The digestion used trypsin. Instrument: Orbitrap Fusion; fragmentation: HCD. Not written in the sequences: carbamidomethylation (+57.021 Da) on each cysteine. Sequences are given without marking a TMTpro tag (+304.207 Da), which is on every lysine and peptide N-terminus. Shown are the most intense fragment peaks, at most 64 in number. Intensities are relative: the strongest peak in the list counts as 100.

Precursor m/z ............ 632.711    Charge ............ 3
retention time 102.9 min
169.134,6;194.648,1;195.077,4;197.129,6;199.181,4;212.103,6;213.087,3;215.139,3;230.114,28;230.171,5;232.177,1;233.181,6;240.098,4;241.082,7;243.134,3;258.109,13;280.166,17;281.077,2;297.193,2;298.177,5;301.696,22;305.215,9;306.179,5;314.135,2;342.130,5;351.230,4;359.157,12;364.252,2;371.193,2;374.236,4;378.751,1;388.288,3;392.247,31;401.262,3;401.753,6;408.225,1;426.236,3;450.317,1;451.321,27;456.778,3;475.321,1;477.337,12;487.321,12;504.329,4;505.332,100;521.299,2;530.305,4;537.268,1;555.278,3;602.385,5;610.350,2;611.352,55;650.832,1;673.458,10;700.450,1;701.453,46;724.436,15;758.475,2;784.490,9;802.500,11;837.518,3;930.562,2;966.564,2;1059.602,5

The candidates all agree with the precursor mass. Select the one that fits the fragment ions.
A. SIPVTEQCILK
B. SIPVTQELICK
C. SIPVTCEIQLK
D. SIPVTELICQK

B, namely SIPVTQELICK. Matched b and y fragment ions: 8 for A, 13 for B, 6 for C and 6 for D.

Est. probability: 0.99
Matched peaks: 169.134: int(PV-CO) | 197.129: int(PV) | 212.103: int(TQ-H2O) | 215.139: int(EL-CO) | 230.114: int(TQ) | 240.098: int(QE-H2O) | 243.134: int(EL) | 258.109: int(QE) | 280.166: int(PVT-H2O) | 298.177: int(PVT) | 305.215: intact tag | 306.179: y(2)^2+ | 359.157: int(TQE) | 364.252: a(1) | 371.193: int(QEL) | 392.247: b(1) | 426.236: int(PVTQ) | 451.321: y(1) | 477.337: a(2) | 487.321: b(2)-H2O | 505.332: b(2) | 555.278: int(PVTQE) | 602.385: b(3) | 611.352: y(2) | 673.458: a(4) | 701.453: b(4) | 724.436: y(3) | 784.490: b(5)-H2O | 802.500: b(5) | 837.518: y(4) | 930.562: b(6) | 966.564: y(5) | 1059.602: b(7)